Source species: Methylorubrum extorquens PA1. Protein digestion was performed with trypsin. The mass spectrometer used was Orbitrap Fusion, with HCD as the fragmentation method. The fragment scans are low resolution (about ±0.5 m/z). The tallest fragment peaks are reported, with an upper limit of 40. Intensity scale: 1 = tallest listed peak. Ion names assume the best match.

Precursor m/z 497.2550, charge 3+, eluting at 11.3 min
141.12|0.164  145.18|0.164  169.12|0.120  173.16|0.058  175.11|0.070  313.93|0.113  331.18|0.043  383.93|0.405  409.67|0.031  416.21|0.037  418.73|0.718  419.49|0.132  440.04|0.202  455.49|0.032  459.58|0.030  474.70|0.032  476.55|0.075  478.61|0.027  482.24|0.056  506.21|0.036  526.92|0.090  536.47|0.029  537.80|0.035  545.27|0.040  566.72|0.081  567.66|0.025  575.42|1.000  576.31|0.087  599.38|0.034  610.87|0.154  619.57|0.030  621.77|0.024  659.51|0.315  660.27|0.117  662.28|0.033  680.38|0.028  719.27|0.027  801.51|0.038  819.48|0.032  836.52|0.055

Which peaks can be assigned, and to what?
145.18 [a2] | 173.16 [b2] | 175.11 [y1] | 331.18 [y2] | 383.93 [y10^3] | 418.73 [y7^2] | 440.04 [y12^3] | 476.55 [y8^2] | 526.92 [y9^2] | 566.72 [y10-H2O^2 or y10-NH3^2] | 575.42 [y10^2] | 610.87 [y11^2] | 659.51 [y12^2] | 819.48 [y7-NH3] | 836.52 [y7]

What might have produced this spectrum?
TAPAPTDPAHAERR (99%)